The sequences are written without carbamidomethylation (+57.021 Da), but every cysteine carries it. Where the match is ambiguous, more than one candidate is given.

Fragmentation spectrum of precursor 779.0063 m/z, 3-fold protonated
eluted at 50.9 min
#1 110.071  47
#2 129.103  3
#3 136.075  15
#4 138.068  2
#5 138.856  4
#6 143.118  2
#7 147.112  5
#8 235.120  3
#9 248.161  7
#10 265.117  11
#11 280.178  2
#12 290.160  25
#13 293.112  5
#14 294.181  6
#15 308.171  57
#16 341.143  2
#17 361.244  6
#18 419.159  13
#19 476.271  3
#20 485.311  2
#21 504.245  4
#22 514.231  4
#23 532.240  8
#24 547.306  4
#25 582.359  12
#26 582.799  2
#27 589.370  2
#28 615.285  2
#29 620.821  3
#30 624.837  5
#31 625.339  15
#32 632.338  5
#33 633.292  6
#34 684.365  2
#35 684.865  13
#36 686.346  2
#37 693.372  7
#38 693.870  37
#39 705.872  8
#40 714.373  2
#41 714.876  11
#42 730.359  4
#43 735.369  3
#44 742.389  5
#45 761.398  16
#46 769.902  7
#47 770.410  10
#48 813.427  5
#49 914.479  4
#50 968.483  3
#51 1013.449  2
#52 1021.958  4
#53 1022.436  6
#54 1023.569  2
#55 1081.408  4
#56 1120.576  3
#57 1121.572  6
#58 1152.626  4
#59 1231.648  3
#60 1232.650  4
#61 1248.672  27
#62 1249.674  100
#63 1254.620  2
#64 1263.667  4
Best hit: YEGEAAHYCPNETACPPQIK 0.90
Modifications: only the fixed ones
Chemical formula: C100H147N27O34S2
Theoretical neutral mass: 2334.0045 Da
Precursor error: -3.2 ppm
Matched intensity: 21%
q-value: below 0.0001
Precursor neutral mass: 2333.997 Da
Order not fixed by the main ion series: Y1-E2, G3-C9, P10-E12, P17-I19
Explained peaks: 110.071 -> imm H, 136.075 -> imm Y, 582.359 -> y5, 265.117 -> a2, 147.112 -> y1, 293.112 -> b2, 742.389 -> y6, 813.427 -> y7, 914.479 -> y8, 1021.958 -> y18^2, 1081.408 -> b9, 129.103 -> y1-H2O, 1013.449 -> y18-NH3^2, 341.143 -> internal-PNE, 485.311 -> y4, 1254.620 -> y11

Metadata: Protein cleavage by trypsin. The mass spectrometer used was Orbitrap Exploris 480, with HCD as the fragmentation method.